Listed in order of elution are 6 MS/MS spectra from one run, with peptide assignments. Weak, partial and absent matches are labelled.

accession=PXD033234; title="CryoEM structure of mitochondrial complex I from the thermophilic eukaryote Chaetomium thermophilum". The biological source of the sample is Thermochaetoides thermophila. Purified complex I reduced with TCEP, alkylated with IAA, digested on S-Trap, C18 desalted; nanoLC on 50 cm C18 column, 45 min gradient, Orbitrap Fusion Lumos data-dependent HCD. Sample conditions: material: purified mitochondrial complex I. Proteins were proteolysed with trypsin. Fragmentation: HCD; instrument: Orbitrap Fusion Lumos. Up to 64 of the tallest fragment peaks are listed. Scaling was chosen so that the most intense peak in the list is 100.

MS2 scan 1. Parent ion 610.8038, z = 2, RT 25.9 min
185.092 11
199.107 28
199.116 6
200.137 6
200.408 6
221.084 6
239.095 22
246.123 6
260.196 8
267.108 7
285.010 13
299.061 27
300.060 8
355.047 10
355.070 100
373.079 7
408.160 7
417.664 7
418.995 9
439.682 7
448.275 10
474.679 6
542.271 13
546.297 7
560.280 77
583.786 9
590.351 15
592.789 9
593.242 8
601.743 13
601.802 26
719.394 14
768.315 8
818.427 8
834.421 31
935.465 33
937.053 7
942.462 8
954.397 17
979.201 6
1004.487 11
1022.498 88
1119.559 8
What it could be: {"TPSTDEAASTLK": "99%"}
Error: -0.1 ppm
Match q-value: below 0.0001
Neutral mass: 1219.593 Da
Annotated peaks: y2 260.196, y4 448.275, y6 590.351, y7 719.394, y8 834.421, y9 935.465, y10 1022.498, y11 1119.559, y11++ 560.280, b2 199.107, y10-H2O 1004.487, precursor-H2O++ 601.802, internal PS 185.092

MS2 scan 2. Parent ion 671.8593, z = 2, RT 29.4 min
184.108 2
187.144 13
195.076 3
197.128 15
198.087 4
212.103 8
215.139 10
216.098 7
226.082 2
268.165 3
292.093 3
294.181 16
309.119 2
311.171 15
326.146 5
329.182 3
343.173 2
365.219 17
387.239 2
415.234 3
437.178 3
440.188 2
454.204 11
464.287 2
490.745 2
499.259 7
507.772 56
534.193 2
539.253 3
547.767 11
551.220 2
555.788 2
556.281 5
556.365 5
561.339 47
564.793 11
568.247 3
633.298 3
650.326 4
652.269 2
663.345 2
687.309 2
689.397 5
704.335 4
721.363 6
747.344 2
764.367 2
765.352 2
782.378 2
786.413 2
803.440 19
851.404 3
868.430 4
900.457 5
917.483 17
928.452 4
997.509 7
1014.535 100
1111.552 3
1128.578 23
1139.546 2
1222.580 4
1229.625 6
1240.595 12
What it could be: {"ITNPNNQPVAFK": "99%"}
Error: -0.0 ppm
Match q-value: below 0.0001
Neutral mass: 1341.704 Da
Annotated peaks: y2 294.181, y3 365.219, y4 464.287, y5 561.339, y6 689.397, y7 803.440, y8 917.483, y9 1014.535, y9++ 507.772, y10 1128.578, y10++ 564.793, y11 1229.625, b2 215.139, b3 329.182, b7 782.378, y7-NH3 786.413, y8-NH3 900.457, y9-NH3 997.509, y9-NH3++ 499.259, y10-NH3 1111.552, y10-NH3++ 556.281, b2-H2O 197.128, b3-H2O 311.171, b7-H2O 764.367, b7-NH3 765.352, a2 187.144, precursor-NH3++ 663.345, internal NP-CO 184.108, internal TN-H2O 198.087, internal NP 212.103, internal TN 216.098, internal PVA 268.165, internal NPN 326.146, internal PVAF 415.234, internal NPNN 440.188, internal PNNQ 454.204, internal PNNQPV 650.326

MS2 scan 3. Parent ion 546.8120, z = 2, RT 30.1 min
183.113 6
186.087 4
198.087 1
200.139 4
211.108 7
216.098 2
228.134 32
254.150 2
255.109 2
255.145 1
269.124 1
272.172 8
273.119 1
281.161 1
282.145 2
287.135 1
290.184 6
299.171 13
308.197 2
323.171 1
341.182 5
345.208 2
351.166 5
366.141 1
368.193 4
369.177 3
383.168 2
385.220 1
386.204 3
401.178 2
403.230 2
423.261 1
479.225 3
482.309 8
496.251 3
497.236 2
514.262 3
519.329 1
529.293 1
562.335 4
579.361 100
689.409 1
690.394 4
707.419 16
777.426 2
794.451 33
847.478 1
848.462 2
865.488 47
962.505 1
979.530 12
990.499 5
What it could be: {"LNASQPPLPR": "99%"}
Error: +0.6 ppm
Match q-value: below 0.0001
Neutral mass: 1091.609 Da
Annotated peaks: y2 272.172, y4 482.309, y5 579.361, y5++ 290.184, y6 707.419, y7 794.451, y8 865.488, y9 979.530, b2 228.134, b3 299.171, b4 386.204, b5 514.262, y2-NH3 255.145, y5-NH3 562.335, y6-NH3 690.394, y7-NH3 777.426, y8-H2O 847.478, y8-NH3 848.462, y9-NH3 962.505, b2-NH3 211.108, b3-H2O 281.161, b3-NH3 282.145, b4-H2O 368.193, b4-NH3 369.177, b5-H2O 496.251, b5-NH3 497.236, a2 200.139, internal NA 186.087, internal SQ-H2O 198.087, internal SQ 216.098, internal NAS-H2O 255.109, internal ASQ-H2O 269.124, internal NAS 273.119, internal ASQ 287.135, internal PPL 308.197, internal QPP 323.171, internal NASQ 401.178

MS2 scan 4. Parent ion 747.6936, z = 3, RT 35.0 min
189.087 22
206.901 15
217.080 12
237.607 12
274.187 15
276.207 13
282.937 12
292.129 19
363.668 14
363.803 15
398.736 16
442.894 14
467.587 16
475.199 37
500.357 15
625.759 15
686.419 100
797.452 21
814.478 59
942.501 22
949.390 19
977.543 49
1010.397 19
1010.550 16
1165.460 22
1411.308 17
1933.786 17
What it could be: {"DTPEYKNSDDVYQGEIIVR": "90%"}
Error: -0.3 ppm
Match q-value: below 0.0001
Neutral mass: 2240.059 Da
Annotated peaks: y2 274.187, y4 500.357, y6 686.419, y7 814.478, y8 977.543, b2 217.080, b10 1165.460, y7-NH3 797.452, y7-H2O++ 398.736, a2 189.087, internal YQ 292.129

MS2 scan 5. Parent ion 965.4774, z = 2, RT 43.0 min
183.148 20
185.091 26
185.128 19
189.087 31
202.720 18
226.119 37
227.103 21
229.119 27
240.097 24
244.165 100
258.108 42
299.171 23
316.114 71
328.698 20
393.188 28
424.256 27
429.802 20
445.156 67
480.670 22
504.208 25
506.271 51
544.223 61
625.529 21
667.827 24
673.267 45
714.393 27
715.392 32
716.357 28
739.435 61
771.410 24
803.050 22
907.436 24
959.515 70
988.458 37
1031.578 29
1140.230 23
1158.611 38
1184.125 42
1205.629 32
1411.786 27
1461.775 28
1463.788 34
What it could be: {"[Acetyl]-SEGEVEVAQPQYDVLPK": "90%"}
Error: +1.8 ppm
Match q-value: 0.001
Neutral mass: 1928.940 Da
Annotated peaks: y2 244.165, y8 959.515, y10 1158.611, b3 316.114, b4 445.156, b5 544.223, b6 673.267, internal VAQ 299.171, internal PQYD 504.208, internal PQYDVL 716.357

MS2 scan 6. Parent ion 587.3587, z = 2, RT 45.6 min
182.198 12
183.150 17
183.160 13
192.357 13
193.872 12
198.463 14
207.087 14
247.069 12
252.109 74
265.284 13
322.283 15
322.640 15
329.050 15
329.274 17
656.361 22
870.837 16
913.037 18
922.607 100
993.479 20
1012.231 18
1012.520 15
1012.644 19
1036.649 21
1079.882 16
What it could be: {"HNPTIPILLR": "60%"}
Neutral mass: 1172.703 Da
Annotated peaks: y8 922.607, y9 1036.649, b2 252.109